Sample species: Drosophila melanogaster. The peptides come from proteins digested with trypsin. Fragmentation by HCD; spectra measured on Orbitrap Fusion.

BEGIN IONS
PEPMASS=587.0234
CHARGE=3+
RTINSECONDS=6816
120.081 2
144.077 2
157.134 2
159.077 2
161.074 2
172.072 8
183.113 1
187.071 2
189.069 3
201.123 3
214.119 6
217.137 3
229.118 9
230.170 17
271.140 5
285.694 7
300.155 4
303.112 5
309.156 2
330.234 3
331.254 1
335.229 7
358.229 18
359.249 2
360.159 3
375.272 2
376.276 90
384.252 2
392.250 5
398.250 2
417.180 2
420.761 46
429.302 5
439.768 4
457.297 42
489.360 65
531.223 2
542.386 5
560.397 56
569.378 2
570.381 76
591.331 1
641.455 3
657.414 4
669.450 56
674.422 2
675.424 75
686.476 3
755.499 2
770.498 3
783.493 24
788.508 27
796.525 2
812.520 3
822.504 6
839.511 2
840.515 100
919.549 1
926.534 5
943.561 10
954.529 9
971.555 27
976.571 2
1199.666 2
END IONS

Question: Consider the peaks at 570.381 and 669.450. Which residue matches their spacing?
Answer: The step is 99.069; valine (V) has residue mass 99.068 and matches it.

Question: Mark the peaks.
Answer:
* 376.28 = y1 +K[TMT6plex]
* 489.36 = y2 +L
* 560.40 = y3 +A
* 675.42 = y4 +D
* 788.51 = y5 +L
* 919.55 = y6 +M
* 976.57 = y7 +G
* 358.23 = b1 +[TMT6plex]-Q
* 457.30 = b2 +V
* 570.38 = b3 +L
* 669.45 = b4 +V
* 783.49 = b5 +N
* 840.52 = b6 +G
* 971.56 = b7 +M
* 1199.67 = b9 +LD
* 359.25 = y1-NH3
* 657.41 = y4-H2O
* 770.50 = y5-H2O
* 822.50 = b6-H2O
* 954.53 = b7-NH3
* 330.23 = a1
* 429.30 = a2
* 542.39 = a3
* 641.46 = a4
* 755.50 = a5
* 812.52 = a6
* 943.56 = a7
* 144.08 = int(NG-CO)
* 159.08 = int(DA-CO)
* 161.07 = int(GM-CO)
* 172.07 = int(NG)
* 187.07 = int(DA)
* 189.07 = int(GM)
* 201.12 = int(LD-CO)
* 214.12 = int(VN)
* 229.12 = int(LD)
* 271.14 = int(VNG)
* 300.16 = int(LDA)
* 303.11 = int(NGM)
* 360.16 = int(MLD)
* 417.18 = int(GMLD)
* 230.17 = tag ion

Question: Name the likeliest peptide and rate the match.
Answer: {"[TMT6plex]-QVLVNGMLDALK[TMT6plex]": 0.99}

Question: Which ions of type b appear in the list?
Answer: b1, b2, b3, b4, b5, b6, b7 and b9.

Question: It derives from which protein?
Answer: GH07286p (Dmel\CG13850, Q9VD14), residues 439 to 450.

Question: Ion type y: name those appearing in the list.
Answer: y1, y2, y3, y4, y5, y6 and y7.